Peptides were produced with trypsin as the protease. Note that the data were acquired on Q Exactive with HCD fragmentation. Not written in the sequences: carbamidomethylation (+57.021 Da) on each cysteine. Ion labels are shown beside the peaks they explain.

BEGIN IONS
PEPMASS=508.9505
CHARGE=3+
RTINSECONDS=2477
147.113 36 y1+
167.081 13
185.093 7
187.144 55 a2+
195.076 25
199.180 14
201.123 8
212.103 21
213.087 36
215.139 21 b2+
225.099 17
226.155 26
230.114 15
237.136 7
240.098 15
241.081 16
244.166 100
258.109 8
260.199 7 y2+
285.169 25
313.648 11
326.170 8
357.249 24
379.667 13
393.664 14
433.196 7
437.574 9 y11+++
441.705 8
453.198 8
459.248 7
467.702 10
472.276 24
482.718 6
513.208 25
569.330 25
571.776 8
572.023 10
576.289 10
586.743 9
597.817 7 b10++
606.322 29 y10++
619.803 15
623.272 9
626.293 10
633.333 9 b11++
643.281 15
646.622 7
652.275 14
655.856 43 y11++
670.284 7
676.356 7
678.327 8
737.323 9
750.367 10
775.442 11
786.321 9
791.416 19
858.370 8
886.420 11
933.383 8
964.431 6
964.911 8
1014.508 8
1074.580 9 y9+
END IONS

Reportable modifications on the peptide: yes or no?
No modifications to list.

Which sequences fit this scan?
TIVHESERLEALK
Chance of being right: 0.99
Other candidates: none